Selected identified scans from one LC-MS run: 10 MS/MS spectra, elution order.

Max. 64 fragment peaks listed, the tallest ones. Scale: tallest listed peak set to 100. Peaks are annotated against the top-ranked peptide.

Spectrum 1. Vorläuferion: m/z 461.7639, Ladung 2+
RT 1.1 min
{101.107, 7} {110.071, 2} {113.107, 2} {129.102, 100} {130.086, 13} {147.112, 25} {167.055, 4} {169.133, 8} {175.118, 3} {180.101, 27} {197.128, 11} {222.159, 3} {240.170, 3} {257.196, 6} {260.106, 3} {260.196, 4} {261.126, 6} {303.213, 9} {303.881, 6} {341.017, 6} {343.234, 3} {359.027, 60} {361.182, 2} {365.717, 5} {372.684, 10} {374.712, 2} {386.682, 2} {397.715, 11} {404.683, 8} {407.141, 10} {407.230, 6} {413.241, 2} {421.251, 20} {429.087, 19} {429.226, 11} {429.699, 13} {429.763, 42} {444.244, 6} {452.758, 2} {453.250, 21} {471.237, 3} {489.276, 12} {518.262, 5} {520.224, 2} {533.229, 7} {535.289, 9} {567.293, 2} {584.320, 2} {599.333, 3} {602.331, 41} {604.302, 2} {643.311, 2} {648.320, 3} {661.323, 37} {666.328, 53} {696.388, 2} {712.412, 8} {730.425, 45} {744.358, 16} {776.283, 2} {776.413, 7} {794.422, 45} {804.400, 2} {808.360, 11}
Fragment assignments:
147.112 y1
260.196 y2
407.230 y3
535.289 y4
666.328 y5
794.422 y6
397.715 y6^2
257.196 b2
776.413 b6
129.102 y1-H2O
130.086 y1-NH3
343.234 y3-CH4SO
518.262 y4-NH3
602.331 y5-CH4SO
730.425 y6-CH4SO
365.717 y6-CH4SO^2
240.170 b2-NH3
599.333 b5-CH4SO
712.412 b6-CH4SO
101.107 a1
429.763 parent-CH4SO^2
452.758 parent-H2O^2
453.250 parent-NH3^2
407.141 int MQM(ox)
520.224 int MQM(ox)L
Call: KKMQM(ox)LK, 0.99
Probable second peptide in the scan: IM(ox)GDADRK (2+, m/z 461.23): b2 261.126, y2 303.213, y4 489.276, y5 604.302, y6 661.323, y7 808.360

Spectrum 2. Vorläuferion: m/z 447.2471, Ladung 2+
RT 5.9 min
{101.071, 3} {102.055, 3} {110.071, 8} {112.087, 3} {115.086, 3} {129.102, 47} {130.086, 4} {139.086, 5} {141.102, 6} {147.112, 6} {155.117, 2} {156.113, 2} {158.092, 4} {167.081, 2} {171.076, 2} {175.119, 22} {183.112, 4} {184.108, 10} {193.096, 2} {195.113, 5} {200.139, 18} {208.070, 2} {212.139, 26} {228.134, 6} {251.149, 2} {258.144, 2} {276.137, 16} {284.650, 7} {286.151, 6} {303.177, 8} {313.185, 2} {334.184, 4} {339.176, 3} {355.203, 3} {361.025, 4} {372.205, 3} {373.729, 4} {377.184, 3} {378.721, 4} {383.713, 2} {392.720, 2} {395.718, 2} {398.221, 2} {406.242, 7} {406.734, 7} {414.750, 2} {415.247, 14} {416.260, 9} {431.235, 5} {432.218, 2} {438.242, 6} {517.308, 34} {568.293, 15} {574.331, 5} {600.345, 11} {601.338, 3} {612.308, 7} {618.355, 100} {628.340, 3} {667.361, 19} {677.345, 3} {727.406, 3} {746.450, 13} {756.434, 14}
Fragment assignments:
175.119 y1
303.177 y2
416.260 y3
517.308 y4
618.355 y5
746.450 y6
373.729 y6^2
276.137 b2
377.184 b3
158.092 y1-NH3
286.151 y2-NH3
600.345 y5-H2O
212.139 b2-CH4SO
313.185 b3-CH4SO
415.247 parent-CH4SO^2
438.242 parent-H2O^2
101.071 immonium Q
112.087 immonium R-NH3
Call: M(ox)KTTIQR, 0.99

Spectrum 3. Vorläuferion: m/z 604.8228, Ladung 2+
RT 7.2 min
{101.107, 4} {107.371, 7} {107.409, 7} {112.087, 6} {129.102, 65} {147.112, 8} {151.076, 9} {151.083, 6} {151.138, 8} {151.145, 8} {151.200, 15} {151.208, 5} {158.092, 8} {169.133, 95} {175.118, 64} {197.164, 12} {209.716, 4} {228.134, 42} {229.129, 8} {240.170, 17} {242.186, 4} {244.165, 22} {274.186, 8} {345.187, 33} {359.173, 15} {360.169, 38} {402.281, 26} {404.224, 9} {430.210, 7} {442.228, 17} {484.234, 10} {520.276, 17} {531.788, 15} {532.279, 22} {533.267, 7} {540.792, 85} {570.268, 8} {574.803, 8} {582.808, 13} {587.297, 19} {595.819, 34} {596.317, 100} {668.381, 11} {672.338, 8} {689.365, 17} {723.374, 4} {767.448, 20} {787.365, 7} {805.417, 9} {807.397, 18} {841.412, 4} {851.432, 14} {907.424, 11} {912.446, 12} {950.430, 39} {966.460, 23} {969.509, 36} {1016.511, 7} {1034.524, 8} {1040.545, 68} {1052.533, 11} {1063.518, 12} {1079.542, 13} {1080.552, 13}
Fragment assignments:
175.118 y1
404.224 y3
533.267 y4
689.365 y5
345.187 y5^2
484.234 y7^2
242.186 b2
520.276 b4
805.417 b6
1034.524 b8
158.092 y1-NH3
672.338 y5-NH3
787.365 y6-NH3
950.430 y7-NH3
1063.518 y8-NH3
1016.511 b8-H2O
101.107 a1
595.819 parent-H2O^2
112.087 immonium R-NH3
Call: KIYDREQTR, 0.99

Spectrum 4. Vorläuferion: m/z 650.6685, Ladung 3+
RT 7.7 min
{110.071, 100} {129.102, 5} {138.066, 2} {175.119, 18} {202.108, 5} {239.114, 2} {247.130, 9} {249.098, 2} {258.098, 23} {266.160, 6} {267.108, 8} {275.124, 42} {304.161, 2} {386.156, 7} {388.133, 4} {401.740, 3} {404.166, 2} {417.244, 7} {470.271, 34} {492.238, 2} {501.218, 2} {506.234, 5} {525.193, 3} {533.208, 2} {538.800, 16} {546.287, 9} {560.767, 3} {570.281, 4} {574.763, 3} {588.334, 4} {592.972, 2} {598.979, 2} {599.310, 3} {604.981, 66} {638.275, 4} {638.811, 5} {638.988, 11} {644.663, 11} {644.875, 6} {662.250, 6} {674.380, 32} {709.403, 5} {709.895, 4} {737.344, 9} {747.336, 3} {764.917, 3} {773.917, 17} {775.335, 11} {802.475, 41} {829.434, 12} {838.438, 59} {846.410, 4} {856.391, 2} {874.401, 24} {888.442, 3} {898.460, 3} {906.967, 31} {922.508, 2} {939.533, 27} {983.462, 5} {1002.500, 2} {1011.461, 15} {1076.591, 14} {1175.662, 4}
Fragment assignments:
175.119 y1
304.161 y2
417.244 y3
546.287 y4
674.380 y5
802.475 y6
401.740 y6^2
939.533 y7
470.271 y7^2
1076.591 y8
538.800 y8^2
1175.662 y9
588.334 y9^2
644.875 y10^2
709.403 y11^2
773.917 y12^2
838.438 y13^2
906.967 y14^2
604.981 y14^3
275.124 b2
138.066 b2^2
404.166 b3
533.208 b4
267.108 b4^2
662.250 b5
775.335 b6
874.401 b7
1011.461 b8
506.234 b8^2
574.763 b9^2
638.811 b10^2
888.442 b14^2
922.508 y7-NH3
764.917 y12-H2O^2
829.434 y13-H2O^2
898.460 y14-NH3^2
386.156 b3-H2O
856.391 b7-H2O
247.130 a2
747.336 a6
846.410 a7
983.462 a8
644.663 parent-H2O^3
266.160 int HK
388.133 int EEE
501.218 int EEEI
525.193 int HEEE
110.071 immonium H
Call: HHEEEIVHHKKEIER, 0.99

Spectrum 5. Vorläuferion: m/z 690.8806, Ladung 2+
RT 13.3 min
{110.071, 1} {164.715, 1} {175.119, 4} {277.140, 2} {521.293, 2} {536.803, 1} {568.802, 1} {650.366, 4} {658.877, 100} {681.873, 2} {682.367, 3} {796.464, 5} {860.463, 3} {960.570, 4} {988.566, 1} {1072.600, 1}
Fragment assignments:
175.119 y1
860.463 y8
521.293 b4
988.566 b9
796.464 y8-CH4SO
568.802 y10-NH3^2
960.570 a9
658.877 parent-CH4SO^2
681.873 parent-H2O^2
682.367 parent-NH3^2
110.071 immonium H
Call: VQHRPSGLIM(ox)AR, 0.90

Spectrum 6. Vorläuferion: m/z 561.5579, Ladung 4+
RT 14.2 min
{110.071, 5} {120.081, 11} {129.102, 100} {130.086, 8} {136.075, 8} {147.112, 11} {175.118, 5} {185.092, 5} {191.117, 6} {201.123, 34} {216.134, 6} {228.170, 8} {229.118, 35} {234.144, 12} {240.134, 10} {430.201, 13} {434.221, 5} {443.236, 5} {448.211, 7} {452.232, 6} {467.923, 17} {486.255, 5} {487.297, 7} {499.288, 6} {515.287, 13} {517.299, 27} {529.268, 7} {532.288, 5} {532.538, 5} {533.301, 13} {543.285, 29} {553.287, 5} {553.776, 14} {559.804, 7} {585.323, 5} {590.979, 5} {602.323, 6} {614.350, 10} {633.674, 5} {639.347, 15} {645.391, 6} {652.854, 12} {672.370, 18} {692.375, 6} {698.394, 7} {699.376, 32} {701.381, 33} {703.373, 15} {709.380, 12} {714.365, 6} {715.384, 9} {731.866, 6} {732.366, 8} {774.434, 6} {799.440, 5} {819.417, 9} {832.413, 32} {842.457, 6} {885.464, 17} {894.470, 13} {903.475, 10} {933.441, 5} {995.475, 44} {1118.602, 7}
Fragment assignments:
147.112 y1
234.144 y2
517.299 y5
645.391 y6
774.434 y7
903.475 y8
1118.602 y10
559.804 y10^2
652.854 y12^2
701.381 y13^2
467.923 y13^3
894.470 y16^2
639.347 y17^3
672.370 y18^3
715.384 y19^3
229.118 b2
585.323 b5
714.365 b6
842.457 b7
129.102 y1-H2O
130.086 y1-NH3
216.134 y2-H2O
499.288 y5-H2O
885.464 y8-H2O
443.236 y8-H2O^2
692.375 y13-H2O^2
201.123 a2
185.092 int PS
228.170 int VK
486.255 int EVKE
Call: VEVKEEKPSVSKEEKPSVSK, 0.99

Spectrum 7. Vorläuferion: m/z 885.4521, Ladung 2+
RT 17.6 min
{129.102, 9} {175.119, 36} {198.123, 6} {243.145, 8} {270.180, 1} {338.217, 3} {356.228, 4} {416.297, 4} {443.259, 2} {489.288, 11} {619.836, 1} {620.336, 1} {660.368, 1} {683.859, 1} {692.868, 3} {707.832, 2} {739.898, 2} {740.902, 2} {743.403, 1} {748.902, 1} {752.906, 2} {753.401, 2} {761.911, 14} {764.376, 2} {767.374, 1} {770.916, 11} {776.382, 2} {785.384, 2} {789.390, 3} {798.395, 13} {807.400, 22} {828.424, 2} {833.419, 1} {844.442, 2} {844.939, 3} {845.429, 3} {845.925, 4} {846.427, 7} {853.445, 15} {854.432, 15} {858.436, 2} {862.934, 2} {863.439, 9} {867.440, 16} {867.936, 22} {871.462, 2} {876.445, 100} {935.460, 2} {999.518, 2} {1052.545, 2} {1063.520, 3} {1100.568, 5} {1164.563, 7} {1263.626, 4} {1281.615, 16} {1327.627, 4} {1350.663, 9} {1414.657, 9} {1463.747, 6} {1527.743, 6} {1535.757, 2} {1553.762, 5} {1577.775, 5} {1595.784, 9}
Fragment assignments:
175.119 y1
489.288 y4
770.916 y14^2
828.424 y15^2
767.374 b7
1281.615 b12
1595.784 b15
798.395 b15^2
619.836 y11-H2O^2
761.911 y14-H2O^2
1577.775 b15-H2O
789.390 b15-H2O^2
876.445 parent-H2O^2
620.336 y11-H2O^2 iso1
Call: NDLGNPRGTLQDGTRR, 0.90

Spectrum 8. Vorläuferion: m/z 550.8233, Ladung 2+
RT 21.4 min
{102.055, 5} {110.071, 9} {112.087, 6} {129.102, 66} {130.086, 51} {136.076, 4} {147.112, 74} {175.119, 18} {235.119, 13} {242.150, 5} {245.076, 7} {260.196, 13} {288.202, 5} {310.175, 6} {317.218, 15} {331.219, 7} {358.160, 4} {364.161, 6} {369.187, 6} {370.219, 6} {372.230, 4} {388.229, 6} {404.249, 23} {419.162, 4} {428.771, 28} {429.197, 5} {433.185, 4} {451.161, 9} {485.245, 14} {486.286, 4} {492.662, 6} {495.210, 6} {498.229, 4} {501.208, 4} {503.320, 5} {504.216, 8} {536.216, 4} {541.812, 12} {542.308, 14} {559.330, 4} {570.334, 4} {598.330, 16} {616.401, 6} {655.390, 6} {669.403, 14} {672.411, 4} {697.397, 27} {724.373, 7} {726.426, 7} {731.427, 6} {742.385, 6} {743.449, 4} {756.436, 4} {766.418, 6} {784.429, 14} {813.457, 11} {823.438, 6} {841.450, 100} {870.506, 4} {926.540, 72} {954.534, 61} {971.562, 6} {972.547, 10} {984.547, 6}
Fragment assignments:
147.112 y1
260.196 y2
317.218 y3
404.249 y4
503.320 y5
616.401 y6
731.427 y7
370.219 b3
485.245 b4
598.330 b5
697.397 b6
784.429 b7
841.450 b8
954.534 b9
129.102 y1-H2O
130.086 y1-NH3
486.286 y5-NH3
870.506 y8-NH3
984.547 y9-NH3
766.418 b7-H2O
823.438 b8-H2O
570.334 a5
669.403 a6
756.436 a7
813.457 a8
926.540 a9
542.308 parent-NH3^2
112.087 immonium R-NH3
Call: VNRDIVSGLK, 0.99

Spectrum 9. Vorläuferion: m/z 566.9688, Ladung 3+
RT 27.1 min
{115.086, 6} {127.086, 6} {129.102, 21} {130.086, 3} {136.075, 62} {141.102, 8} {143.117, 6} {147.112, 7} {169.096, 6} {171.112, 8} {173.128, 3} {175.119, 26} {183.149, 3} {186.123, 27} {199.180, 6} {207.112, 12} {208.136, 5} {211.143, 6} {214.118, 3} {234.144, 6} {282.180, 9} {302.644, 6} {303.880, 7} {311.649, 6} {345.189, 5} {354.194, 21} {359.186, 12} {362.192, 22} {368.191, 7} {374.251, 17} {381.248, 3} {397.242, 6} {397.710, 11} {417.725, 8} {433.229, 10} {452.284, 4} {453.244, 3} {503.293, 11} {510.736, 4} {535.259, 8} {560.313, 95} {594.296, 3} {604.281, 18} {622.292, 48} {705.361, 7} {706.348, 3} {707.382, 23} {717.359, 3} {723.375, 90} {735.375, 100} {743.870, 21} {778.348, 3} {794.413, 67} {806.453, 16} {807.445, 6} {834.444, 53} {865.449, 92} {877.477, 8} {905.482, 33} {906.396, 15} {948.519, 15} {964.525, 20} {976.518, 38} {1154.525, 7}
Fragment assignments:
175.119 y1
374.251 y3
503.293 y4
560.313 y5
723.375 y6
362.192 y6^2
794.413 y7
397.710 y7^2
865.449 y8
433.229 y8^2
964.525 y9
535.259 b4
622.292 b5
311.649 b5^2
735.375 b6
368.191 b6^2
834.444 b7
417.725 b7^2
905.482 b8
453.244 b8^2
976.518 b9
705.361 y6-H2O
706.348 y6-NH3
604.281 b5-H2O
302.644 b5-H2O^2
717.359 b6-H2O
359.186 b6-H2O^2
594.296 a5
707.382 a6
806.453 a7
948.519 a9
143.117 int VA-CO
171.112 int VA
136.075 immonium Y
Call: SRYQSLVAAYGEAKR, 0.99

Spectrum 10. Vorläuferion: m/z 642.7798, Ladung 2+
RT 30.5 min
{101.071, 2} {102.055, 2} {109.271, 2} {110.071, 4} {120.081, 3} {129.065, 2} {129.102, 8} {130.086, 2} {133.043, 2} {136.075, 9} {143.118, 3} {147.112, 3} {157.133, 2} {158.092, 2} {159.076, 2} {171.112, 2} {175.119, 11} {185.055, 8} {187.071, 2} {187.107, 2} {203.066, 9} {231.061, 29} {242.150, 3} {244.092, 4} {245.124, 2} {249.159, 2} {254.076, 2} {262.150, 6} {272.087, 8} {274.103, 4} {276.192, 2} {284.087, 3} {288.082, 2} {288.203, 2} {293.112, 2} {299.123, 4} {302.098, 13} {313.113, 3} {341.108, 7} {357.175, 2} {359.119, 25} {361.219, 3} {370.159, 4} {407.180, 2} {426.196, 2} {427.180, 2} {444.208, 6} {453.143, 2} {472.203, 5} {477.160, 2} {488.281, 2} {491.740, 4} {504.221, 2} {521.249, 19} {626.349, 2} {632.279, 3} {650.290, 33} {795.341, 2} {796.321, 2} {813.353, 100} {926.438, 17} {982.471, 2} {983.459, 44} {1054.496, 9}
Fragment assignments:
175.119 y1
262.150 y2
361.219 y3
521.249 y4
650.290 y5
813.353 y6
407.180 y6^2
926.438 y7
983.459 y8
1054.496 y9
231.061 b2
302.098 b3
359.119 b4
472.203 b5
158.092 y1-NH3
245.124 y2-NH3
504.221 y4-NH3
632.279 y5-H2O
795.341 y6-H2O
796.321 y6-NH3
284.087 b3-H2O
341.108 b4-H2O
203.066 a2
274.103 a3
444.208 a5
101.071 int AG-CO
129.065 int AG
143.118 int GL-CO
159.076 int DA-CO
171.112 int GL
187.071 int DA
187.107 int VS
242.150 int AGL
244.092 int DAG
293.112 int YE
357.175 int DAGL
453.143 int YEC(cam)
102.055 immonium E
133.043 immonium C(cam)
136.075 immonium Y
Call: DDAGLYEC(cam)VSR, 0.99

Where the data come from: The sample was taken from Homo sapiens. The digesting enzyme was trypsin. Run on Q Exactive, fragmented with HCD.